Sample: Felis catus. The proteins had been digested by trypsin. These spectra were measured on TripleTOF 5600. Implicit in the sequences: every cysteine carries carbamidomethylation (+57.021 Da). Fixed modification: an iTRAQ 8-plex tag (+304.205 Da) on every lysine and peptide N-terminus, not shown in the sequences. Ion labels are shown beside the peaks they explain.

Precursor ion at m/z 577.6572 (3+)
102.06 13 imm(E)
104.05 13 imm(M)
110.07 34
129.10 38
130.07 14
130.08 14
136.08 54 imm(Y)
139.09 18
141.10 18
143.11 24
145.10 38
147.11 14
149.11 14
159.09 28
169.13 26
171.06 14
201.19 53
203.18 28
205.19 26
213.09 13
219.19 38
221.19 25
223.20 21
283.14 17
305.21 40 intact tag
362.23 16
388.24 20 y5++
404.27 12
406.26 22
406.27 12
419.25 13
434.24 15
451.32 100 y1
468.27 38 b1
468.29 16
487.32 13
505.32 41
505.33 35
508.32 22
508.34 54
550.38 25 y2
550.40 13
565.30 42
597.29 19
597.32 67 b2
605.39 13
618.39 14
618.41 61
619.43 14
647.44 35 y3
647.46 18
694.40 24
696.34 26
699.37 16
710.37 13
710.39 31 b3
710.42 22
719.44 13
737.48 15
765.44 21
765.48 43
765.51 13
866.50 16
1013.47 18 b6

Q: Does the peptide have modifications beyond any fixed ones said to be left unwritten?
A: Negative.

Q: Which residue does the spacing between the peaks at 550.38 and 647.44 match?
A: Measured gap 97.06 versus residue mass 97.05: a match to proline (P).

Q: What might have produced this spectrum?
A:
1) YEIMDGAPVK (99%)